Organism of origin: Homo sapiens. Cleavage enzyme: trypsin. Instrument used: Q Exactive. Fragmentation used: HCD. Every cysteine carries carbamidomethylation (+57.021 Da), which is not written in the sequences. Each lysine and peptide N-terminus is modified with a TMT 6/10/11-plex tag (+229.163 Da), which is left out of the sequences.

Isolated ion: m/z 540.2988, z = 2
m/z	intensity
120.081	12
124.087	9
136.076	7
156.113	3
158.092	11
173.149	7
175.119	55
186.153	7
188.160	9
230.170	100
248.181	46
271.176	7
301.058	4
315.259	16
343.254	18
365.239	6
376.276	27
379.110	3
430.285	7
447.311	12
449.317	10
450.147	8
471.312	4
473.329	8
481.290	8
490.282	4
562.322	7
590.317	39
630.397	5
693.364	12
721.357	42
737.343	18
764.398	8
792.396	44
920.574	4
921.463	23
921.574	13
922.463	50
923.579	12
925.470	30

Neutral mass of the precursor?
1078.583 Da, from (m/z − 1.00728) × 2.

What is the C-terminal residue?
Arginine, written R.

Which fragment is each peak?
y1	175.119
y4	490.282
y6	737.343
b1	343.254
b2	430.285
b3	590.317
b4	721.357
b5	792.396
y1-NH3	158.092
y2-NH3	271.176
a1	315.259
a3	562.322
a4	693.364
a5	764.398
internal-SCM	379.110
internal-SCMA	450.147
intact tag	230.170

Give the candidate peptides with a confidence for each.
LSCMAIR (high)

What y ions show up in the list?
y1, y4 and y6.